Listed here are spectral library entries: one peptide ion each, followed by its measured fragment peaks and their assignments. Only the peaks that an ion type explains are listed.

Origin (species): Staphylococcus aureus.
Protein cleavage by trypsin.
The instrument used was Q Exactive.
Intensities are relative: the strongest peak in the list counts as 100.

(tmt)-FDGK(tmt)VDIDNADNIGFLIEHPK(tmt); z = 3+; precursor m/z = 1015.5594
(110.071 13) [immonium H]
(120.080 3) [immonium F]
(228.134 2) [NI internal]
(230.170 26) [whole tag]
(235.119 2) [HP internal]
(249.097 1) [EH-18 internal]
(267.109 2) [EH internal]
(318.181 3) [IGF internal]
(349.243 2) [a1]
(370.219 1) [y4^2]
(376.276 20) [y1]
(377.238 4) [b1]
(380.192 2) [IEH internal]
(426.761 1) [y5^2]
(473.328 100) [y2]
(492.265 17) [b2]
(592.377 5) [y3-18]
(610.387 17) [y3]
(629.382 2) [DGK(tmt)V internal]
(721.420 5) [y4-18]
(739.431 11) [y4]
(852.514 12) [y5]
(878.552 2) [a4]
(906.545 5) [b4]
(958.000 2) [b14-18^2]
(965.602 9) [y6]
(1005.614 3) [b5]
(1009.553 1) [parent-18^3]
(1112.668 4) [y7]
(1120.640 38) [b6]
(1169.689 15) [y8]
(1233.725 5) [b7]
(1282.778 2) [y9]
(1348.752 27) [b8]
(1396.815 5) [y10]
(1462.796 9) [b9]
(1505.837 2) [a10]
(1511.850 2) [y11]
(1533.833 5) [b10]
(1631.829 2) [b11-17]
(1648.858 26) [b11]
(1696.924 2) [y13]
(1734.907 4) [a12]
(1745.880 4) [b12-17]
(1762.901 32) [b12]
(1847.990 5) [a13]
(1875.983 11) [b13]
(1933.006 17) [b14]
(2052.079 4) [a15]
(2063.059 3) [b15-17]
(2080.075 10) [b15]
(2176.147 2) [b16-17]
(2193.163 6) [b16]
(2306.241 2) [b17]
(2435.281 3) [b18]
(2572.346 2) [b19]
Probability: 0.99

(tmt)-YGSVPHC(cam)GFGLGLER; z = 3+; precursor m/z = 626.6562
(102.055 2) [immonium E]
(110.071 35) [immonium H]
(112.087 4) [immonium R-17]
(120.081 5) [immonium F]
(133.043 9) [immonium C(cam)]
(136.076 2) [immonium Y]
(143.118 3) [GL-28 internal]
(158.092 5) [y1-17]
(171.113 4) [GL internal]
(175.119 35) [y1]
(207.124 23) [PH-28 internal]
(218.059 5) [C(cam)G internal]
(228.134 2) [GLG internal]
(230.170 12) [whole tag]
(235.119 29) [PH internal]
(262.118 2) [GFG internal]
(287.135 5) [y2-17]
(298.096 5) [HC(cam) internal]
(304.161 3) [y2]
(365.127 4) [C(cam)GF internal]
(365.238 3) [a1]
(393.233 6) [b1]
(395.149 3) [PHC(cam) internal]
(400.219 2) [y3-17]
(417.245 2) [y3]
(422.149 3) [C(cam)GFG internal]
(457.240 4) [y4-17]
(474.267 10) [y4]
(509.292 16) [a3]
(519.276 14) [b3-18]
(537.287 100) [b3]
(570.325 2) [y5-17]
(587.352 5) [y5]
(618.344 16) [b4-18]
(644.372 24) [y6]
(733.407 8) [b5]
(791.440 14) [y7]
(831.434 3) [y8-17]
(842.471 11) [a6]
(848.461 58) [y8]
(870.466 17) [b6]
(990.480 3) [y9-18]
(991.468 7) [y9-17]
(1002.502 6) [a7]
(1008.492 72) [y9]
(1030.497 4) [b7]
(1087.518 5) [b8]
(1128.528 2) [y10-17]
(1145.551 26) [y10]
(1206.592 5) [a9]
(1234.586 2) [b9]
(1242.603 15) [y11]
(1291.607 7) [b10]
(1461.712 3) [b12]
Probability: 0.99

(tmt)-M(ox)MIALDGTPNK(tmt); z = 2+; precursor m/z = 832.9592
(230.170 70) [whole tag]
(300.155 5) [ALD internal]
(376.276 23) [y1]
(377.205 15) [b1]
(444.248 32) [b2-64]
(480.251 5) [a2]
(490.319 4) [y2]
(508.246 15) [b2]
(557.332 36) [b3-64]
(570.344 3) [y3-17]
(587.371 100) [y3]
(593.337 4) [a3]
(621.330 12) [b3]
(628.369 37) [b4-64]
(688.418 9) [y4]
(692.367 10) [b4]
(727.429 5) [y5-18]
(745.440 75) [y5]
(805.450 4) [b5]
(856.480 58) [b6-64]
(860.467 26) [y6]
(913.502 11) [b7-64]
(920.478 9) [b6]
(973.551 21) [y7]
(1014.548 27) [b8-64]
(1044.590 30) [y8]
(1078.548 5) [b8]
(1157.674 11) [y9]
(1288.713 10) [y10]
Probability: 0.99

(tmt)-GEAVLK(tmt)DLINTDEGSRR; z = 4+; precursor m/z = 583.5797
(102.055 10) [immonium E]
(112.087 12) [immonium R-17]
(175.119 34) [y1]
(216.098 3) [NT internal]
(228.134 2) [IN internal]
(230.170 24) [whole tag]
(287.191 3) [b1]
(360.174 3) [y6^2]
(388.238 3) [a2]
(401.225 2) [y3-17]
(410.699 3) [y7^2]
(416.234 8) [b2]
(430.204 3) [EGSR internal]
(458.246 8) [y4-17]
(459.207 2) [y8-17^2]
(471.349 2) [LK(tmt) internal]
(473.292 7) [K(tmt)D internal]
(475.273 31) [y4]
(487.271 25) [b3]
(586.305 14) [y5-18]
(587.289 9) [y5-17]
(604.315 85) [y5]
(702.314 7) [y6-17]
(802.379 3) [y7-18]
(803.363 5) [y7-17]
(820.390 3) [y7]
(916.425 2) [y8-18]
(917.406 12) [y8-17]
(934.433 14) [y8]
(1028.688 2) [a6]
(1030.490 3) [y9-17]
(1047.518 5) [y9]
(1056.681 14) [b6]
(1160.602 25) [y10]
(1171.707 100) [b7]
(1256.797 5) [a8]
(1275.626 2) [y11]
(1284.792 50) [b8]
(1369.880 7) [a9]
(1397.868 18) [b9]
(1511.919 14) [b10]
(1612.964 3) [b11]
(1709.987 3) [b12-18]
(1727.993 35) [b12]
(1857.037 3) [b13]
(1916.073 4) [y15]
Probability: 0.99

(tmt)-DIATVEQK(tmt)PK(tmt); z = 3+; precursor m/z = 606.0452
(101.071 3) [immonium Q]
(102.055 2) [immonium E]
(230.170 100) [whole tag]
(345.197 44) [b1]
(376.276 22) [y1]
(430.286 10) [a2]
(455.320 4) [y2-18]
(473.329 92) [y2]
(501.323 3) [a3]
(602.372 6) [a4]
(612.354 7) [b4-18]
(615.368 3) [EQK(tmt) internal]
(630.366 23) [b4]
(711.425 7) [b5-18]
(830.587 14) [y3]
(858.475 22) [b6]
(941.618 8) [y4-17]
(958.646 24) [y4]
(986.537 15) [b7]
(1069.681 3) [y5-18]
(1087.689 19) [y5]
(1186.759 10) [y6]
(1287.803 16) [y7]
(1315.799 17) [a8]
(1343.795 34) [b8]
(1358.840 20) [y8]
(1471.925 17) [y9]
Probability: 0.99

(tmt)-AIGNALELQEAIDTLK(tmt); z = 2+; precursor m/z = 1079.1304
(185.128 3) [AL internal]
(230.170 92) [whole tag]
(242.150 5) [LQ internal]
(258.108 3) [QE internal]
(273.212 22) [a1]
(301.207 69) [b1]
(329.145 3) [QEA internal]
(356.192 3) [IGNA internal]
(371.192 4) [ELQ internal]
(376.276 69) [y1]
(386.296 17) [a2]
(414.291 46) [b2]
(471.312 19) [b3]
(489.360 26) [y2]
(557.361 8) [a4]
(572.397 3) [y3-18]
(585.356 45) [b4]
(590.407 100) [y3]
(628.397 20) [a5]
(656.392 61) [b5]
(687.423 3) [y4-18]
(705.434 42) [y4]
(741.481 9) [a6]
(769.477 49) [b6]
(818.518 22) [y5]
(870.524 10) [a7]
(881.493 4) [b7-17]
(889.555 33) [y6]
(898.519 77) [b7]
(983.610 5) [a8]
(1000.583 6) [y7-18]
(1011.603 40) [b8]
(1018.598 24) [y7]
(1111.672 4) [a9]
(1128.649 4) [y8-18]
(1129.630 9) [y8-17]
(1139.662 25) [b9]
(1146.656 21) [y8]
(1240.710 3) [a10]
(1251.675 3) [b10-17]
(1259.741 27) [y9]
(1268.704 28) [b10]
(1339.742 25) [b11]
(1370.772 5) [y10-18]
(1388.783 21) [y10]
(1452.826 13) [b12]
(1501.867 15) [y11]
(1567.852 26) [b13]
(1572.904 9) [y12]
(1650.891 3) [b14-18]
(1668.902 6) [b14]
(1686.950 5) [y13]
(1743.970 15) [y14]
(1763.979 3) [b15-18]
(1781.984 4) [b15]
(1857.056 8) [y15]
Probability: 0.99